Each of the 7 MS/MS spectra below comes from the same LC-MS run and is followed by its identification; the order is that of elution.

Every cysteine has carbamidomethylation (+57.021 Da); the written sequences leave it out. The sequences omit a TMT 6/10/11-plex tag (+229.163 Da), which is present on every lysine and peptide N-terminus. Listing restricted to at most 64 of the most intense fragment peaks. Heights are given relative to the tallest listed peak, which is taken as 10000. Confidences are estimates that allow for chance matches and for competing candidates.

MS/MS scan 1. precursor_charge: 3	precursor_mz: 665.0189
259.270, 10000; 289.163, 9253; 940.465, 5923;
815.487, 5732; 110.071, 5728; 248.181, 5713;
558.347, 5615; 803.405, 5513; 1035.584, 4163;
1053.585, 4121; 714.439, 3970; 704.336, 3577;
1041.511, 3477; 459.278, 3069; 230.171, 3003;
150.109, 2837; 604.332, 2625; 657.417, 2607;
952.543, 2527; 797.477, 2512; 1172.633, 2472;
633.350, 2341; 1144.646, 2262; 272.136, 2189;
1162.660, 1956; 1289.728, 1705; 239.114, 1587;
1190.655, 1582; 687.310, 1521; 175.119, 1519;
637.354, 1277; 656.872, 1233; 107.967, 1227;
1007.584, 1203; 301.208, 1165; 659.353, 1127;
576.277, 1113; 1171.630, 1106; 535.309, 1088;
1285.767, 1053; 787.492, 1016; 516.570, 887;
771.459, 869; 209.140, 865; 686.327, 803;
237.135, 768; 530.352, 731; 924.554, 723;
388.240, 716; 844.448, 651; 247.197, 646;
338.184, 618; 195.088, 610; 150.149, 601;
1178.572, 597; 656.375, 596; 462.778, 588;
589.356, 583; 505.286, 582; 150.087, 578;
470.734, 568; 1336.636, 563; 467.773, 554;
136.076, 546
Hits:
- ASAVVGTHTHVQTADNR 0.99
Source protein: 2',3'-cyclic-nucleotide 2'-phosphodiesterase (ymdB, O31775)
Residues: 168-184
Order not shown by the fragments: T13-D15
Ions assigned: imm(H) = 110.071 | y1 = 175.119 | internal HV-CO = 209.140 | intact tag = 230.171 | internal HV = 237.135 | internal TH = 239.114 | y2-NH3 = 272.136 | y2 = 289.163 | b1 = 301.208 | internal THV = 338.184 | b2 = 388.240 | b3 = 459.278 | b8-H2O²⁺ = 467.773 | y8²⁺ = 470.734 | a4 = 530.352 | b4 = 558.347 | y5 = 576.277 | b5 = 657.417 | y6-H2O = 686.327 | y6-NH3 = 687.310 | y6 = 704.336 | b6 = 714.439 | a7 = 787.492 | b7-H2O = 797.477 | y7 = 803.405 | b7 = 815.487 | a8 = 924.554 | y8 = 940.465 | b8 = 952.543 | b9-H2O = 1035.584 | y9 = 1041.511 | b9 = 1053.585 | a10 = 1162.660 | b10-H2O = 1172.633 | y10 = 1178.572 | b10 = 1190.655 | b11 = 1289.728 | y12 = 1336.636

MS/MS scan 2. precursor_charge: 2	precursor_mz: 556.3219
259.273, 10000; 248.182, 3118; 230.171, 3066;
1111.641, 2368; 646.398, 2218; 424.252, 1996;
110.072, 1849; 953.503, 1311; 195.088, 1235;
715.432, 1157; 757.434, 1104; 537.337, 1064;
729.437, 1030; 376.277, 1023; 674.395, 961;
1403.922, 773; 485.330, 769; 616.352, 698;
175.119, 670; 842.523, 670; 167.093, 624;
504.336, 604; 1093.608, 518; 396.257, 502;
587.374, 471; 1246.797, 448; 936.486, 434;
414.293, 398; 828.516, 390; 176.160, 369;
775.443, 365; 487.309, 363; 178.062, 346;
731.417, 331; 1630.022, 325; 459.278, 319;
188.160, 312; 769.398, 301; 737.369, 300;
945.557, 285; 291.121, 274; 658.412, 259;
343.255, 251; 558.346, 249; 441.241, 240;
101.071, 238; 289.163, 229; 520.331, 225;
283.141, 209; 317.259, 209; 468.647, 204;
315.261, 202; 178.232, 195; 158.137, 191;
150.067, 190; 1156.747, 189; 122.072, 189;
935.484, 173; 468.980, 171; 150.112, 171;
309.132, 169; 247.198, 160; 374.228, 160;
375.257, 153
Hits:
- ISGEIHAR 0.90
Source protein: Ribose import ATP-binding protein RbsA (rbsA, P36947)
Residues: 471-478
Order not shown by the fragments: S2-G3, H6-A7
Ions assigned: imm(H) = 110.072 | y1 = 175.119 | intact tag = 230.171 | a1 = 315.261 | b1 = 343.255 | b3 = 487.309 | b4 = 616.352 | b5 = 729.437 | y7 = 769.398 | precursor = 1111.641

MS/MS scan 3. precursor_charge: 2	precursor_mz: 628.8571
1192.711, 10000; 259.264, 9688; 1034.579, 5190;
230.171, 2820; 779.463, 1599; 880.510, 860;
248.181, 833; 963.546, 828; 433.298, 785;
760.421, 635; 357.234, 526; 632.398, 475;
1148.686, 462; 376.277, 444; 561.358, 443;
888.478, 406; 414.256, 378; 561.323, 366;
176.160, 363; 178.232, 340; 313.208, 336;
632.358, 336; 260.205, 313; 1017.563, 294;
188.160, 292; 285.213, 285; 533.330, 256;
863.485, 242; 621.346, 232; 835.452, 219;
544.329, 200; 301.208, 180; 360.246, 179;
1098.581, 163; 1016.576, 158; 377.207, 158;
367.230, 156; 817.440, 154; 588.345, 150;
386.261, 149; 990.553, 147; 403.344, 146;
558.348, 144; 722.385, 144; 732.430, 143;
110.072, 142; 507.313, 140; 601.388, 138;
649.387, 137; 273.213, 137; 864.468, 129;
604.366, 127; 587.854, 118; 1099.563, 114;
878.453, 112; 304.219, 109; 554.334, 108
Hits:
- M[Oxidation]TFAQGK 0.90
Source protein: Putative glycosyltransferase YtcC (ytcC, O34413)
Residues: 118-124
Order not shown by the fragments: none
Ions assigned: intact tag = 230.171 | y1 = 376.277 | b1 = 377.207 | b2-CH4SO = 414.256 | y2 = 433.298 | y3-NH3 = 544.329 | b3-CH4SO = 561.323 | y3 = 561.358 | b4-CH4SO = 632.358 | y4 = 632.398 | b5-CH4SO = 760.421 | y5 = 779.463 | b6-CH4SO = 817.440 | y6-NH3 = 863.485 | y6 = 880.510

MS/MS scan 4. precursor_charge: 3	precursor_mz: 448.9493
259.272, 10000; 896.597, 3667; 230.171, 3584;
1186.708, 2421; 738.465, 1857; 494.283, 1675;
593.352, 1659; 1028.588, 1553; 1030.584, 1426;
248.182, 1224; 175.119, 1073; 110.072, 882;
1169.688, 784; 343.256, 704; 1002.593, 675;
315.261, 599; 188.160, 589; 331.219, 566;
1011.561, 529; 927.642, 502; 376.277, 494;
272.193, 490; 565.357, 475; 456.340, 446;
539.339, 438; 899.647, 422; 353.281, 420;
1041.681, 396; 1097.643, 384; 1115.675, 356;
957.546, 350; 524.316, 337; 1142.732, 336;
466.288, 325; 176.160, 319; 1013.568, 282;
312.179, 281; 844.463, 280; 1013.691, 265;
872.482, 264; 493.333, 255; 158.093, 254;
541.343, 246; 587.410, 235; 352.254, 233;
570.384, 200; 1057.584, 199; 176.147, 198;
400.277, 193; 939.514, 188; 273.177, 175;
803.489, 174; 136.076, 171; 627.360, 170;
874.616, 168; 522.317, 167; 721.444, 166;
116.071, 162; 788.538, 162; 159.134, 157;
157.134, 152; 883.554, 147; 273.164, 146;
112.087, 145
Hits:
- ILNKNER 0.90
Source protein: Large ribosomal subunit assembly factor BipA (bipA, O07631)
Residues: 593-599
Order not shown by the fragments: none
Ions assigned: imm(R-NH3) = 112.087 | y1-NH3 = 158.093 | y1 = 175.119 | intact tag = 230.171 | a1 = 315.261 | b1 = 343.256 | b2 = 456.340 | b3 = 570.384 | y5-NH3 = 872.482 | a4 = 899.647 | b4 = 927.642 | y6 = 1002.593 | a5 = 1013.691 | b5 = 1041.681

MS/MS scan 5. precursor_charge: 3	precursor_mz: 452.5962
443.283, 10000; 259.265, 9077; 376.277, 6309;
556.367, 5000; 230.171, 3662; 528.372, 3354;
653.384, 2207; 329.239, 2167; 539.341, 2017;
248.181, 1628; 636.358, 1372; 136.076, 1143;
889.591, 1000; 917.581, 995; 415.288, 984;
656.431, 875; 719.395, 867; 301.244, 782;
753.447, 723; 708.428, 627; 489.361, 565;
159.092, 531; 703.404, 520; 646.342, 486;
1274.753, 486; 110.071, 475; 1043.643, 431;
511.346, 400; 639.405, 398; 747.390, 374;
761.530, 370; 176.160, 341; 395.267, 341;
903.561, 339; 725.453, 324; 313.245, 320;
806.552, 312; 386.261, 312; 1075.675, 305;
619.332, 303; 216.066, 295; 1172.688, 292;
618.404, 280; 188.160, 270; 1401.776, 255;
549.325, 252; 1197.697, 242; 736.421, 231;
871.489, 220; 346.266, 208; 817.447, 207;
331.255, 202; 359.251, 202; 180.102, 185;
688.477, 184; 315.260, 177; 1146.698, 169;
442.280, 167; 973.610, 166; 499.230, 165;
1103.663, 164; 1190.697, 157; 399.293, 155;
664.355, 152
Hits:
- VNIM[Oxidation]NYK 0.99
Source protein: Large ribosomal subunit protein uL23 (rplW, P42924)
Residues: 54-60
Order not shown by the fragments: none
Ions assigned: imm(Y) = 136.076 | intact tag = 230.171 | a1 = 301.244 | b1 = 329.239 | y1-NH3 = 359.251 | y1 = 376.277 | a2 = 415.288 | b2 = 443.283 | a3 = 528.372 | y2 = 539.341 | b3 = 556.367 | y3-NH3 = 636.358 | b4-CH4SO = 639.405 | y3 = 653.384 | b4 = 703.404 | y4-CH4SO = 736.421 | b5-CH4SO = 753.447 | b5 = 817.447

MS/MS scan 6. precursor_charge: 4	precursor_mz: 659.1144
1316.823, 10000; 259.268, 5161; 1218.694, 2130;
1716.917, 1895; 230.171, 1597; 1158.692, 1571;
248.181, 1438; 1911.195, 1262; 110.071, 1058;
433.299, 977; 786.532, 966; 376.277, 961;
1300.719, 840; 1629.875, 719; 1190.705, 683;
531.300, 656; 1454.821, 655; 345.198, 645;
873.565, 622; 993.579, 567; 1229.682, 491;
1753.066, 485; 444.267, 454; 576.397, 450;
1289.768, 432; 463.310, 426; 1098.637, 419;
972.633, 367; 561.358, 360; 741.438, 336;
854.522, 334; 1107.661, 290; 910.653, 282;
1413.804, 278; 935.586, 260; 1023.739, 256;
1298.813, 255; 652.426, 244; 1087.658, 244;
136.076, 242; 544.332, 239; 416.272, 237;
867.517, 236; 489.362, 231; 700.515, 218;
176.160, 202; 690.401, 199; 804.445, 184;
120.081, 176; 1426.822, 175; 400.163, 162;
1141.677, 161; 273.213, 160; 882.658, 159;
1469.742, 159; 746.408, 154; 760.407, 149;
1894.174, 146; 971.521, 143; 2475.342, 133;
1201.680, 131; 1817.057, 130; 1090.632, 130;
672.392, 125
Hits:
- KGYQYMAITDHSQYLK 0.90
Source protein: DNA polymerase/3'-5' exonuclease PolX (polX, P94544)
Residues: 361-376
Order not shown by the fragments: K1-Y5, T9-D10, S12-Q13
Ions assigned: imm(H) = 110.071 | imm(Y) = 136.076 | intact tag = 230.171 | y1 = 376.277 | y2 = 489.362 | y3 = 652.426 | y5 = 867.517 | b5 = 1098.637 | a6 = 1201.680 | b6 = 1229.682 | b7 = 1300.719 | b8 = 1413.804 | b10 = 1629.875
Looks chimeric with: DVSPLLSK, 2+, precursor 658.91. Ions: b2 = 444.267 | y2 = 463.310 | b3 = 531.300 | y3 = 576.397 | b5 = 741.438 | y5 = 786.532 | b6 = 854.522 | y6 = 873.565 | y7 = 972.633

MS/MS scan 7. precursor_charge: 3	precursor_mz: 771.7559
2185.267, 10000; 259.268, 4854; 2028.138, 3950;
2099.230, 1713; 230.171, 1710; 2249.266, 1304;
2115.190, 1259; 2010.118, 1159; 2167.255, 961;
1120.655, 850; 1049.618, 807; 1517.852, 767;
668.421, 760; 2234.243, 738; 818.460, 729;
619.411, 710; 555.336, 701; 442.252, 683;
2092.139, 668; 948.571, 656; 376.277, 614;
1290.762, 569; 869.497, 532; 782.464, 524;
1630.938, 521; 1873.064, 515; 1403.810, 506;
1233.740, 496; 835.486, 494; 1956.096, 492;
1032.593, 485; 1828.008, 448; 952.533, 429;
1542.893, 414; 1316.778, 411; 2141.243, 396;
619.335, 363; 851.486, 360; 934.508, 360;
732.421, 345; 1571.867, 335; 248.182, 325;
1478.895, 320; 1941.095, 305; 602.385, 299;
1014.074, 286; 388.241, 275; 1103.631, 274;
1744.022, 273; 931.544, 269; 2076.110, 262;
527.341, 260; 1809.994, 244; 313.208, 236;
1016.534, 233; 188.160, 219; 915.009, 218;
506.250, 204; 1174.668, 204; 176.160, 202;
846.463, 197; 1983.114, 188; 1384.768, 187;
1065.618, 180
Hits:
- M[Oxidation]EILNSM[Oxidation]LATLSESRK 0.99
Source protein: Polyribonucleotide nucleotidyltransferase (pnp, P50849)
Residues: 532-547
Order not shown by the fragments: M1-E2, S6-M7, S12-E13, S14-R15
Ions assigned: intact tag = 230.171 | y1 = 376.277 | b2-CH4SO = 442.252 | b2 = 506.250 | b3-CH4SO = 555.336 | y3-NH3 = 602.385 | b3 = 619.335 | y3 = 619.411 | b4-CH4SO = 668.421 | b4 = 732.421 | b5-CH4SO = 782.464 | y5-NH3 = 818.460 | y5 = 835.486 | b5 = 846.463 | b6-CH4SO = 869.497 | y6-NH3 = 931.544 | y6 = 948.571 | b7-CH4SO = 1016.534 | y7-NH3 = 1032.593 | y7 = 1049.618 | y8-NH3 = 1103.631 | y8 = 1120.655 | y9 = 1233.740 | y10-CH4SO = 1316.778 | y11-CH4SO = 1403.810 | y12-CH4SO = 1517.852 | y13-CH4SO = 1630.938 | y14-CH4SO = 1744.022 | y15-CH4SO = 1873.064

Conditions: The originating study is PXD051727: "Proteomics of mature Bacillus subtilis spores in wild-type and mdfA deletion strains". The sample originates from Bacillus subtilis PY79. The sample: strain: PY79; material: mature spores; extract: high pH reversed-phase peptide fraction; fraction: 6. Proteins were proteolysed with trypsin. These spectra were measured on Orbitrap Fusion.